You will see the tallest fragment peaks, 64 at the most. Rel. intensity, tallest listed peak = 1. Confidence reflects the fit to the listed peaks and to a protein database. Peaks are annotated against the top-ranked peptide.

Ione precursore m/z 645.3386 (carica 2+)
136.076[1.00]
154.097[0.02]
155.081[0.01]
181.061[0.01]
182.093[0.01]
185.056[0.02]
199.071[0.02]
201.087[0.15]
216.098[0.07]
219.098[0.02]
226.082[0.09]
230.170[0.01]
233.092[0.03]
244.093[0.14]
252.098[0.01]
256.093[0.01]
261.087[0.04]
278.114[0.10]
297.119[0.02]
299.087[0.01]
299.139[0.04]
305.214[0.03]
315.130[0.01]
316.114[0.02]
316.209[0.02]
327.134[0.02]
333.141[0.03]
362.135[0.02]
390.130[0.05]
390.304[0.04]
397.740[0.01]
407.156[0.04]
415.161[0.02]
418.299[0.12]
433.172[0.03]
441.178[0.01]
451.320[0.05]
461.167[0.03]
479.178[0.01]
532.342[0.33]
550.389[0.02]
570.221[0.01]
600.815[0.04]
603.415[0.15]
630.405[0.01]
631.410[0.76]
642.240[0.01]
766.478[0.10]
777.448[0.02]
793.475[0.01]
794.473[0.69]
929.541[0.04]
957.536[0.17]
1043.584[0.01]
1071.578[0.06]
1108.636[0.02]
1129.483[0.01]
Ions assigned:
- y2, 219.098
- y3, 333.141
- b1, 418.299
- b2, 532.342
- b3, 631.410
- b4, 794.473
- b5, 957.536
- b6, 1071.578
- y2-18, 201.087
- y3-18, 315.130
- y3-17, 316.114
- y4-17, 479.178
- y5-17, 642.240
- b4-17, 777.448
- a1, 390.304
- a3, 603.415
- a4, 766.478
- a5, 929.541
- a6, 1043.584
- internal NE-28, 216.098
- internal NE-18, 226.082
- internal NE, 244.093
- internal YN, 278.114
- internal YY-28, 299.139
- internal YY, 327.134
- internal YNE, 407.156
- internal YYN, 441.178
- internal YYNE, 570.221
- imm Y, 136.076
- cleaved tag, 305.214
Potential peptides:
- (tmtpro)-INVYYNEA: 99%
Mods: a TMTpro tag on the N-terminus | Share of listed intensity explained: 88% | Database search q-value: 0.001 | Measured neutral mass: 1288.663 Da | Termini: one end was not made by the enzyme | Order not shown by the fragments: E7-A8

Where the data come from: The origin of the sample is Mus musculus. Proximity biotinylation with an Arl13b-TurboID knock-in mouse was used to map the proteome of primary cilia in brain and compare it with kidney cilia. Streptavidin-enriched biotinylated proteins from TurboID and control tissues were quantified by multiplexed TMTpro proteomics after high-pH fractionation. Streptavidin bead enrichment of biotinylated proteins, on-bead trypsin digestion, TMTpro labelling, pooling, high-pH reversed-phase fractionation (6 or 12 fractions); nanoLC on Accucore C18 with FAIMS on Orbitrap Exploris 480 or Ascend, HCD MS2. Sample details: extract: streptavidin-enriched biotinylated proteins; fraction: fraction 4. Enzyme: trypsin. Fragmentation mode: HCD.